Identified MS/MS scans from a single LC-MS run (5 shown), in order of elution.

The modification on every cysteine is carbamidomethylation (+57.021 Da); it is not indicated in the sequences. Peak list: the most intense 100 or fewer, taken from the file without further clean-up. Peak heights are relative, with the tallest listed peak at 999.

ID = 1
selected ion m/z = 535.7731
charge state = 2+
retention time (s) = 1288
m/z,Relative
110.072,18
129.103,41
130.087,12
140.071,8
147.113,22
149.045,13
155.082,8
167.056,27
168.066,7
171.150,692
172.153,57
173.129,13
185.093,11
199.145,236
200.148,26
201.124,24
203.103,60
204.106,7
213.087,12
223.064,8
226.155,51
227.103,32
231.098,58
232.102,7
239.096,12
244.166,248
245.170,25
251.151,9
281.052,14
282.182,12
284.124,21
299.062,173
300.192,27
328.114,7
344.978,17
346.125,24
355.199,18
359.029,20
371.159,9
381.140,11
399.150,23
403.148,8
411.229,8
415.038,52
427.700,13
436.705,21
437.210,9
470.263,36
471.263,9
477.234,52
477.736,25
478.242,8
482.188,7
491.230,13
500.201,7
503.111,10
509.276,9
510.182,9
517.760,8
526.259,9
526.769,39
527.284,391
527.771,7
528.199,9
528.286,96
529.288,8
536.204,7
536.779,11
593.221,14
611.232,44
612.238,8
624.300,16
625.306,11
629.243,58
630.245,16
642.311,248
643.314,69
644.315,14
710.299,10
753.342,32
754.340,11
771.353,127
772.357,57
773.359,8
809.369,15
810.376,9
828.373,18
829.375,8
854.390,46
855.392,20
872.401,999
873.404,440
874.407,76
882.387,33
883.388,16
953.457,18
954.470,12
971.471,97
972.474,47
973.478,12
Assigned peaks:
ion	m/z
y1-18	129.103
y1-17	130.087
y1	147.113
GP internal	155.082
a2	171.150
a2 isotope	172.153
VT-28 internal	173.129
b2	199.145
b2 isotope	200.148
VT internal	201.124
TE-28 internal	203.103
TE-28 internal isotope	204.106
TE-18 internal	213.087
y2-18	226.155
PE internal	227.103
TE internal	231.098
TE internal isotope	232.102
y2	244.166
y2 isotope	245.170
b3-18	282.182
GPE internal	284.124
b3	300.192
TED-18 internal	328.114
TED internal	346.125
y3-18	355.199
EDGP internal	399.150
TEDG internal	403.148
b4-18	411.229
y8-18(2+)	427.700
y8(2+)	436.705
y8(2+) isotope	437.210
y4	470.263
y4 isotope	471.263
y9-18(2+)	477.234
y9-18(2+) isotope	477.736
y9-18(2+) 2nd isotope	478.242
y5-18	509.276
p-18(2+)	526.769
y5	527.284
y5 isotope	528.286
y5 2nd isotope	529.288
y6-18	624.300
y6-18 isotope	625.306
y6	642.311
y6 isotope	643.314
y6 2nd isotope	644.315
y7-18	753.342
y7-18 isotope	754.340
y7	771.353
y7 isotope	772.357
y7 2nd isotope	773.359
b8-18	809.369
b8-18 isotope	810.376
y8-18	854.390
y8-18 isotope	855.392
y8	872.401
y8 isotope	873.404
y8 2nd isotope	874.407
y9-18	953.457
y9	971.471
y9 isotope	972.474
y9 2nd isotope	973.478
Hits: {"VVTEDGPEPK": "99%"}

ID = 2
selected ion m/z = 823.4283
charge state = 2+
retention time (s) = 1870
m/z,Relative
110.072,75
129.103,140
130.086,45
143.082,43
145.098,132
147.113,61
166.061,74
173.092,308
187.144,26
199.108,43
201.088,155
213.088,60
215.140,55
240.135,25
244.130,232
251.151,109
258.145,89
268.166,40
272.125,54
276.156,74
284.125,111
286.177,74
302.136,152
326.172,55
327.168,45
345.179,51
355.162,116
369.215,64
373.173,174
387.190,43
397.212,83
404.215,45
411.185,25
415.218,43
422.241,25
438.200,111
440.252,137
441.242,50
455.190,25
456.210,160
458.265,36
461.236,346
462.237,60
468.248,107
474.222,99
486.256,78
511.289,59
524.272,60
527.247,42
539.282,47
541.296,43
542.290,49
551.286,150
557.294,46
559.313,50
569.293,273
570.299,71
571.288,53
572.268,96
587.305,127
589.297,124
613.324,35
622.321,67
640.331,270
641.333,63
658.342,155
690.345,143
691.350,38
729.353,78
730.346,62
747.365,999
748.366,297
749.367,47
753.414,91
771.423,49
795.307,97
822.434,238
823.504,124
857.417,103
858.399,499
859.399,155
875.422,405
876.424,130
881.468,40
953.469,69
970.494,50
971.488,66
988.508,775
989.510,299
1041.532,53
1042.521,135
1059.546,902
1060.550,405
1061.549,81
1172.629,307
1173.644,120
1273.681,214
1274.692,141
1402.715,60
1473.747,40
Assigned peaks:
ion	m/z
y1-18	129.103
y1-17	130.086
AA internal	143.082
a2	145.098
y1	147.113
b2	173.092
TL-28 internal	187.144
AE internal	201.088
TL internal	215.140
b3	244.130
y2-18	258.145
TLA-18 internal	268.166
AAE internal	272.125
y2	276.156
AET-18 internal	284.125
TLA internal	286.177
AET internal	302.136
a4	345.179
b4-18	355.162
b4	373.173
y3-17	387.190
y3	404.215
AETL internal	415.218
b5-18	456.210
y4	461.236
y4 isotope	462.237
b5	474.222
a6	559.313
b6-18	569.293
b6-18 isotope	570.299
y5-18	571.288
y5-17	572.268
b6	587.305
y5	589.297
b7-18	640.331
b7-18 isotope	641.333
b7	658.342
y6	690.345
y6 isotope	691.350
y7-18	729.353
y7	747.365
y7 isotope	748.366
y7 2nd isotope	749.367
b8-18	753.414
b8	771.423
y8-18	857.417
y8-17	858.399
y8-17 isotope	859.399
y8	875.422
y8 isotope	876.424
b9-18	881.468
y9-18	970.494
y9-17	971.488
y9	988.508
y9 isotope	989.510
y10-18	1041.532
y10-17	1042.521
y10	1059.546
y10 isotope	1060.550
y10 2nd isotope	1061.549
y11	1172.629
y12	1273.681
y12 isotope	1274.692
y13	1402.715
y14	1473.747
Hits: {"TAAETLALQGTQGQEK": "99%"}

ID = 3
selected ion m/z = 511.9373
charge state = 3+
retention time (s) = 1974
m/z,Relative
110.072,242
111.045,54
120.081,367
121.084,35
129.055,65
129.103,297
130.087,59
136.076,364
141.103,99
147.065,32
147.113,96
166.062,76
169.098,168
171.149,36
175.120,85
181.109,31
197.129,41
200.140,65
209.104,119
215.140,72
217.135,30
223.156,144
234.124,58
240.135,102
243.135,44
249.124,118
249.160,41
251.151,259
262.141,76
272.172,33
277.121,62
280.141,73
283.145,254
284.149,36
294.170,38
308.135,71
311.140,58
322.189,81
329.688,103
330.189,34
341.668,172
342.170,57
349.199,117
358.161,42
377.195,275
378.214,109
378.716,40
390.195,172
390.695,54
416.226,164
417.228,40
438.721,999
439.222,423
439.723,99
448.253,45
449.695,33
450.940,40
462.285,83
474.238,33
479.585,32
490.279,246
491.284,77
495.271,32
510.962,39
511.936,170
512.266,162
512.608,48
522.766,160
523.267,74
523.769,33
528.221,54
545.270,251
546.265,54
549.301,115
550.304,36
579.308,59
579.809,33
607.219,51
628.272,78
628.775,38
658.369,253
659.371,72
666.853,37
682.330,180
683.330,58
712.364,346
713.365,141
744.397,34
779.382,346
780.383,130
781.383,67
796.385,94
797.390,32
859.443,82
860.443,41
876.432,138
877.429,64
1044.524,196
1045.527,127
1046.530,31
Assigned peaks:
ion	m/z
H immonium	110.072
a2	141.103
b2	169.098
y1	175.120
AH-28 internal	181.109
AH internal	209.104
HI-28 internal	223.156
b3	240.135
HI internal	251.151
y2	272.172
AAH internal	280.141
b6(2+)	294.170
AHI internal	322.189
b7(2+)	329.688
b7(2+) isotope	330.189
y6(2+)	341.668
y6(2+) isotope	342.170
a4	349.199
b4	377.195
b8(2+)	378.214
b8(2+) isotope	378.716
y7(2+)	390.195
y7(2+) isotope	390.695
y4	416.226
y4 isotope	417.228
y8(2+)	438.721
y8(2+) isotope	439.222
y8(2+) 2nd isotope	439.723
a5	462.285
y9(2+)	474.238
y14(3+)	479.585
b5	490.279
b5 isotope	491.284
b10(2+)	495.271
p(3+)	511.936
p(3+) isotope	512.266
y10(2+)	522.766
y10(2+) isotope	523.267
y10(2+) 2nd isotope	523.769
y5	545.270
y11(2+)	579.308
y11(2+) isotope	579.809
b7	658.369
b7 isotope	659.371
y6	682.330
y6 isotope	683.330
y7	779.382
y7 isotope	780.383
y7 2nd isotope	781.383
y8	876.432
y8 isotope	877.429
y10	1044.524
y10 isotope	1045.527
y10 2nd isotope	1046.530
Hits: {"PAAHIPAPPHEGSPR": "99%"}

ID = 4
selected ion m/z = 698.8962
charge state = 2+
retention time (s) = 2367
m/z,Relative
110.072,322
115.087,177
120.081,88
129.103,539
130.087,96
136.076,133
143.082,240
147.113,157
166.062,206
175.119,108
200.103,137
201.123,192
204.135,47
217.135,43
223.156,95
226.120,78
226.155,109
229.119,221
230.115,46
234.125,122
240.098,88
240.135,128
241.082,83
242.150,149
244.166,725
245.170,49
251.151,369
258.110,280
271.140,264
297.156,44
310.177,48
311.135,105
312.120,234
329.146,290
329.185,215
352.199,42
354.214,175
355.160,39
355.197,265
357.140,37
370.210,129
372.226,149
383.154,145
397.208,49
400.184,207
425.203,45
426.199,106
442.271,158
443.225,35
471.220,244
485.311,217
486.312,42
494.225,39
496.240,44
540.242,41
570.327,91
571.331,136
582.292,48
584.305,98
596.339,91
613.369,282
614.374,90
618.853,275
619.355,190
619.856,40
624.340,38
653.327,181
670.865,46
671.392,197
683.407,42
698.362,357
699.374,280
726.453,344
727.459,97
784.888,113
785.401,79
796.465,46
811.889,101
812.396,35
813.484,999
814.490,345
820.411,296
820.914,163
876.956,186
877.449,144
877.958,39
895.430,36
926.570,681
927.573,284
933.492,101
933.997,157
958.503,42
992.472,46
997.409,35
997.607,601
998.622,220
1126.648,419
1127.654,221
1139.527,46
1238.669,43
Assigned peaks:
ion	m/z
a2	115.087
y1-18	129.103
y1-17	130.087
b2	143.082
y1	147.113
AQ internal	200.103
LS internal	201.123
QP internal	226.120
y2-18	226.155
QE-28 internal	230.115
QE-18 internal	240.098
IQ internal	242.150
y2	244.166
y2 isotope	245.170
QE internal	258.110
b3	271.140
AQE-18 internal	311.135
AQE internal	329.146
SIQ internal	329.185
y3-18	354.214
y3-17	355.197
QLQ internal	370.210
y3	372.226
b4-17	383.154
b4	400.184
a5	443.225
b5	471.220
y4	485.311
y4 isotope	486.312
b6	584.305
y5-17	596.339
y5	613.369
y5 isotope	614.374
y11-18(2+)	618.853
y11-18(2+) isotope	619.355
y11-18(2+) 2nd isotope	619.856
b7-18	653.327
y6	726.453
y6 isotope	727.459
y7-17	796.465
y7	813.484
y7 isotope	814.490
y8	926.570
y8 isotope	927.573
y9	997.607
y10	1126.648
y10 isotope	1127.654
Hits: {"AAQEALSIQLQPK": "99%"}

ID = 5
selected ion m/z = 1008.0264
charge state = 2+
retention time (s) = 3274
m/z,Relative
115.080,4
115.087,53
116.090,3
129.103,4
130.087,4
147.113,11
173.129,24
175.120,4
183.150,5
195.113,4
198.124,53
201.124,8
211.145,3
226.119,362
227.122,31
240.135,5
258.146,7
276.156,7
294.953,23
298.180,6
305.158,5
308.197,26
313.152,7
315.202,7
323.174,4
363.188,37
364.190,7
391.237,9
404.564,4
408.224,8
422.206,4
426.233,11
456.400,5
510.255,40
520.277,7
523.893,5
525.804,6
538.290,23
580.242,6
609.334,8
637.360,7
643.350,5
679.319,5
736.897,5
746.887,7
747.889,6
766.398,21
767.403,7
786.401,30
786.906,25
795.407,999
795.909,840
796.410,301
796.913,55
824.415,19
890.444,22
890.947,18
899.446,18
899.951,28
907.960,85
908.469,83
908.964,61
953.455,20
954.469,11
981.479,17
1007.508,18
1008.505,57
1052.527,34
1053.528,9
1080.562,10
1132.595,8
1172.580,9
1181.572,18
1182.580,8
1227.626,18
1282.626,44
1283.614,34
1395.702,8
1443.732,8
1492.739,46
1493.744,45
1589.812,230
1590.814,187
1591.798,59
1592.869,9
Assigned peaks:
ion	m/z
y1-18	129.103
y1-17	130.087
y1	147.113
a2	173.129
LP-28 internal	183.150
PP internal	195.113
PQ-28 internal	198.124
b2	201.124
LP internal	211.145
PQ internal	226.119
PQ internal isotope	227.122
y2-18	258.146
y2	276.156
b3	298.180
PPI internal	308.197
PQP internal	323.174
y3	363.188
y3 isotope	364.190
b4-18	408.224
b4	426.233
y4	510.255
PPITE internal	538.290
y5	609.334
PPITEV internal	637.360
y13(2+)	746.887
y14-18(2+)	786.401
y14-18(2+) isotope	786.906
y14(2+)	795.407
y14(2+) isotope	795.909
y14(2+) 2nd isotope	796.410
y14(2+) 3rd isotope	796.913
y7	824.415
y16-17(2+)	899.446
y16-17(2+) isotope	899.951
y16(2+)	907.960
y16(2+) isotope	908.469
y16(2+) 2nd isotope	908.964
y8	953.455
y9	1052.527
y9 isotope	1053.528
y10	1181.572
y10 isotope	1182.580
y11	1282.626
y12	1395.702
y13	1492.739
y13 isotope	1493.744
y14	1589.812
y14 isotope	1590.814
Hits: {"SLPQPPITEVESQVFSEK": "99%"}

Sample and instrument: Sample organism: Homo sapiens. Fragmented by HCD.